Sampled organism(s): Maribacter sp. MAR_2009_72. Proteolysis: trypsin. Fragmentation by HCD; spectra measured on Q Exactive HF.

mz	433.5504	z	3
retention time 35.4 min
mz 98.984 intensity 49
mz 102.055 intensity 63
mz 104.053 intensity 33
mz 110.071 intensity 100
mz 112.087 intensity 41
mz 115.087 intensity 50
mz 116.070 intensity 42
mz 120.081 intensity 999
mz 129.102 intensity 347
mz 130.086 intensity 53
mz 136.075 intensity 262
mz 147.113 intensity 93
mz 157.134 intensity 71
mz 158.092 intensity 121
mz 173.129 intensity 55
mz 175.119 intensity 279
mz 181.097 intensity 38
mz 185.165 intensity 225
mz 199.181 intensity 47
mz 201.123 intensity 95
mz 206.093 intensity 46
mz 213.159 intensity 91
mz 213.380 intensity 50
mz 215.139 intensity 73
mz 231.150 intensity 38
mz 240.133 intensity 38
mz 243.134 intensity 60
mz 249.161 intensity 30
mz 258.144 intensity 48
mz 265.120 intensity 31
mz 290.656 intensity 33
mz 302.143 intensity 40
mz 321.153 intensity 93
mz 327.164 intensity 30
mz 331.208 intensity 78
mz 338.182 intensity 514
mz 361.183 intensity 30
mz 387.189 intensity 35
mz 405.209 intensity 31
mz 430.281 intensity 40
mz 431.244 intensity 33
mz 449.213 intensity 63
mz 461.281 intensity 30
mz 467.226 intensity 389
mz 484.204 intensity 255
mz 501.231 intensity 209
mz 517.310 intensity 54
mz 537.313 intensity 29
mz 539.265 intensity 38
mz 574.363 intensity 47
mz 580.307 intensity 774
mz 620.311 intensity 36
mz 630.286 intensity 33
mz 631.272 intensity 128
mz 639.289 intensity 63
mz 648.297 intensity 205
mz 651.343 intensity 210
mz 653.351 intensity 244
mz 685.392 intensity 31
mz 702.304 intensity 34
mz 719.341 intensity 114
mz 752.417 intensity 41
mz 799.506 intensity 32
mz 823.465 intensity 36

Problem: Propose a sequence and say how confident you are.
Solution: {"KQ[Deamidated]ENFALEYR": "98%"}

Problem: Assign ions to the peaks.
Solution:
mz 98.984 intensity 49 ?
mz 102.055 intensity 63 immonium E
mz 104.053 intensity 33 ?
mz 110.071 intensity 100 ?
mz 112.087 intensity 41 immonium R-NH3
mz 115.087 intensity 50 ?
mz 116.070 intensity 42 ?
mz 120.081 intensity 999 immonium F
mz 129.102 intensity 347 ?
mz 130.086 intensity 53 ?
mz 136.075 intensity 262 immonium Y
mz 147.113 intensity 93 ?
mz 157.134 intensity 71 ?
mz 158.092 intensity 121 y1-NH3
mz 173.129 intensity 55 ?
mz 175.119 intensity 279 y1
mz 181.097 intensity 38 ?
mz 185.165 intensity 225 ?
mz 199.181 intensity 47 ?
mz 201.123 intensity 95 ?
mz 206.093 intensity 46 ?
mz 213.159 intensity 91 ?
mz 213.380 intensity 50 ?
mz 215.139 intensity 73 internal-LE-CO
mz 231.150 intensity 38 ?
mz 240.133 intensity 38 b2-H2O
mz 243.134 intensity 60 internal-LE
mz 249.161 intensity 30 ?
mz 258.144 intensity 48 b2
mz 265.120 intensity 31 ?
mz 290.656 intensity 33 y4²⁺
mz 302.143 intensity 40 ?
mz 321.153 intensity 93 y2-NH3
mz 327.164 intensity 30 ?
mz 331.208 intensity 78 ?
mz 338.182 intensity 514 y2
mz 361.183 intensity 30 ?
mz 387.189 intensity 35 b3
mz 405.209 intensity 31 ?
mz 430.281 intensity 40 ?
mz 431.244 intensity 33 ?
mz 449.213 intensity 63 y3-H2O
mz 461.281 intensity 30 ?
mz 467.226 intensity 389 y3
mz 484.204 intensity 255 b4-NH3
mz 501.231 intensity 209 b4
mz 517.310 intensity 54 ?
mz 537.313 intensity 29 ?
mz 539.265 intensity 38 ?
mz 574.363 intensity 47 ?
mz 580.307 intensity 774 y4
mz 620.311 intensity 36 ?
mz 630.286 intensity 33 b5-H2O
mz 631.272 intensity 128 b5-NH3
mz 639.289 intensity 63 ?
mz 648.297 intensity 205 b5
mz 651.343 intensity 210 y5
mz 653.351 intensity 244 ?
mz 685.392 intensity 31 ?
mz 702.304 intensity 34 b6-NH3
mz 719.341 intensity 114 b6
mz 752.417 intensity 41 ?
mz 799.506 intensity 32 ?
mz 823.465 intensity 36 ?

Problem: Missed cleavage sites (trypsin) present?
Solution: Missed after K1; count 1.

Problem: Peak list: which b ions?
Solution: b2, b3, b4, b5 and b6.